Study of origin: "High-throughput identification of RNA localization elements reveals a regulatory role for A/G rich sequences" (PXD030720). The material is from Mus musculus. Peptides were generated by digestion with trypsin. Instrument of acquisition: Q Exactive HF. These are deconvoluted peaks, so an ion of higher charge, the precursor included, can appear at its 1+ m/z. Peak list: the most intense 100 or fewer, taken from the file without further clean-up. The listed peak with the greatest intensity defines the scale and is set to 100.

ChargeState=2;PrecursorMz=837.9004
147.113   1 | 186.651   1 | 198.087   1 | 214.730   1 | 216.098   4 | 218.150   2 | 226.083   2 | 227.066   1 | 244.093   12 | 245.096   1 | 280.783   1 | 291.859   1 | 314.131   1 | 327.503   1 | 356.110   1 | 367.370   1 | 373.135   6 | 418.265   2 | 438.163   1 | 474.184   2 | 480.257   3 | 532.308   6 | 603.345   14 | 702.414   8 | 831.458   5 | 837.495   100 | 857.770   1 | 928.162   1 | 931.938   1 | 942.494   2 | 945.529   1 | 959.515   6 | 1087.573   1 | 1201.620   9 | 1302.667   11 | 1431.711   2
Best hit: NEETNQQEVANSLAK
Conf.: 0.99
Modified residues: none
Molecular formula: C67H111N21O29
Calculated mass: 1673.7857 Da
Precursor error: +0.4 ppm
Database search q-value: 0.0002
Source protein: DnaJ heat shock protein family (Hsp40) member C13 (Dnajc13, D4AFX7)
Residues: 1571-1585
Taxon: Mus musculus
Measured neutral mass: 1673.786 Da
Fragment ions: 147.113 y1, 216.098 a2, 218.150 y2, 226.083 b2-H2O, 227.066 b2-NH3, 244.093 b2, 245.096 b2+i, 356.110 b3-NH3, 373.135 b3, 418.265 y4, 474.184 b4, 480.257 y9^2, 532.308 y5, 603.345 y6, 702.414 y7, 831.458 y8, 942.494 y9-NH3, 959.515 y9, 1087.573 y10, 1201.620 y11, 1302.667 y12, 1431.711 y13